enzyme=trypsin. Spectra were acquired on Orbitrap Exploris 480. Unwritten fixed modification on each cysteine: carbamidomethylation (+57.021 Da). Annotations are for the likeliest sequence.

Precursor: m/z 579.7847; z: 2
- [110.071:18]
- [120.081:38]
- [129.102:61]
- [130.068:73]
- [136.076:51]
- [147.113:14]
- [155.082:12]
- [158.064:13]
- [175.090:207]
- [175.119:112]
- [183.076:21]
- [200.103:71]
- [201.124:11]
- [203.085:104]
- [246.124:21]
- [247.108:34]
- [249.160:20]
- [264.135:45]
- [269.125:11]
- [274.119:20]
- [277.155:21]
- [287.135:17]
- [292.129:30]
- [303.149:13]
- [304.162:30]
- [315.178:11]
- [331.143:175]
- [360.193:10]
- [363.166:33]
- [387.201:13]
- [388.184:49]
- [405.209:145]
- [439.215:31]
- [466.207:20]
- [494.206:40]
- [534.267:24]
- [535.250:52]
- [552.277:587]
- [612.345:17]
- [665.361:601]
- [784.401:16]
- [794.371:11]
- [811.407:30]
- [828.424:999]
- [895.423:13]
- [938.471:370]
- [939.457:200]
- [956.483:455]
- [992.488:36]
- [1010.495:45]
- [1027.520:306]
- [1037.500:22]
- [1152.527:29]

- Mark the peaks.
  {"175.119": "y(1)", "304.162": "y(2)", "405.209": "y(3)", "552.277": "y(4)", "665.361": "y(5)", "828.424": "y(6)", "956.483": "y(7)", "1027.520": "y(8)", "203.085": "b(2)", "331.143": "b(3)", "494.206": "b(4)", "287.135": "y(2)-17", "387.201": "y(3)-18", "388.184": "y(3)-17", "534.267": "y(4)-18", "535.250": "y(4)-17", "938.471": "y(7)-18", "939.457": "y(7)-17", "1010.495": "y(8)-17", "175.090": "a(2)", "303.149": "a(3)", "200.103": "int(AQ)", "249.160": "int(YI-28)", "264.135": "int(QY-28)", "277.155": "int(YI)", "292.129": "int(QY)", "363.166": "int(AQY)", "120.081": "F immonium", "136.076": "Y immonium"}

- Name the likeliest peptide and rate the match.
  MAQYIFTER [99%]

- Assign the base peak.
  The ion y(6) gives the peak at m/z 828.424; it corresponds to the last 6 residues (YIFTER), charge 1+.

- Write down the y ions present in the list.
  y1, y2, y3, y4, y5, y6, y7 and y8.

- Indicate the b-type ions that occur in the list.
  b2, b3 and b4.

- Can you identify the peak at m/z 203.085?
  At m/z 203.085 the ion is b(2), which denotes the first 2 residues (MA), charge 1+.